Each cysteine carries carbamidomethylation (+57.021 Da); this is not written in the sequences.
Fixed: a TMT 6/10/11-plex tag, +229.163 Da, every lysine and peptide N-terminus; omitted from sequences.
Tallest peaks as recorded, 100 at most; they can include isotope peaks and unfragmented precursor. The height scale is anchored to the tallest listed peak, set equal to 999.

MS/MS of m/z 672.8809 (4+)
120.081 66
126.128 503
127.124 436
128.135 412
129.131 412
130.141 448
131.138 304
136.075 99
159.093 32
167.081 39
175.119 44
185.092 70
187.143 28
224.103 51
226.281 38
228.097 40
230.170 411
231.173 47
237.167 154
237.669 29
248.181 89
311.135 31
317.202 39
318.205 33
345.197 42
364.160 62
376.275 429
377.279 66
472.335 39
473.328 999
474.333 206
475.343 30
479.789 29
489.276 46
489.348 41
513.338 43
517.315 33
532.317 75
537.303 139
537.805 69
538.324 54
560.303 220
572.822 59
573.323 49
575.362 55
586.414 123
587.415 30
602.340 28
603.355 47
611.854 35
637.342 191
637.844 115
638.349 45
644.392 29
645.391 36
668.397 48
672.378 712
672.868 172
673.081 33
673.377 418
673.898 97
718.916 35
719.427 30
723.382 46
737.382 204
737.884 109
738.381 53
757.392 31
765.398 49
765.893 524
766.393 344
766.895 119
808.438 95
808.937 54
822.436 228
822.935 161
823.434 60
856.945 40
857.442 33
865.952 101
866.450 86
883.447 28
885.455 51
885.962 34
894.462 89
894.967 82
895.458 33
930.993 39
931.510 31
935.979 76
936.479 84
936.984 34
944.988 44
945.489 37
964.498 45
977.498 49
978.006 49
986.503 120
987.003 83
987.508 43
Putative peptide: DQQKDAEAEGLSGTTLLPK
Confidence in the match: 0.99
Runners-up: n/a
PTMs: only the fixed ones
Molecular formula: C108[13C]12H201N26[15N]3O39
Calculated monoisotopic mass: 2687.4950 Da
Error: -0.2 ppm
Cleavages seen: 14 of 18
Organism: Homo sapiens
Precursor neutral mass: 2687.494 Da
Order not shown by the fragments: Q2-K4, A8-E9, T15-L16
Interpreted peaks:
mz,ion
473.328,y2
765.893,b10++
126.128,tag reporter
130.141,tag reporter
127.124,tag reporter
376.275,y1
129.131,tag reporter
128.135,tag reporter
230.170,tag ion
766.393,b10++ iso1
131.138,tag reporter
822.436,b11++
474.333,y2 iso1
737.382,b9++
637.342,b7++
822.935,b11++ iso1
237.167,y2++
537.303,b5++
586.414,y3
986.503,b15-H2O++
766.895,b10++ iso2
637.844,b7++ iso1
737.884,b9++ iso1
865.952,b12++
894.462,b13++
866.450,b12++ iso1
936.479,b14-H2O++ iso1
987.003,b15-H2O++ iso1
894.967,b13++ iso1
935.979,b14-H2O++
537.805,b5++ iso1
377.279,y1 iso1
823.434,b11++ iso2
572.822,b6++
738.381,b9++ iso2
885.455,b13-H2O++
573.323,b6++ iso1
231.173,tag ion iso1
638.349,b7++ iso2
944.988,b14++
987.508,b15-H2O++ iso2
345.197,b1
856.945,b12-H2O++
317.202,a1
945.489,b14++ iso1
936.984,b14-H2O++ iso2
885.962,b13-H2O++ iso1
857.442,b12-H2O++ iso1
587.415,y3 iso1
237.669,y2++ iso1
479.789,b4++

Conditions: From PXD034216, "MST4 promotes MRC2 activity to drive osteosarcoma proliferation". The sample was prepared from Homo sapiens. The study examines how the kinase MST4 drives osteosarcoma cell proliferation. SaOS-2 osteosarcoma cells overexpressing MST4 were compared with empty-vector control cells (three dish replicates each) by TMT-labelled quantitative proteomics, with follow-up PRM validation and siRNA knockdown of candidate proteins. Sample conditions: strain: SaOS-2; material: osteosarcoma cells; tmt mix: MST4 overexpression and empty vector control, three replicates each. Digestion was done with trypsin. The instrument was Orbitrap Fusion, and the fragmentation method was HCD.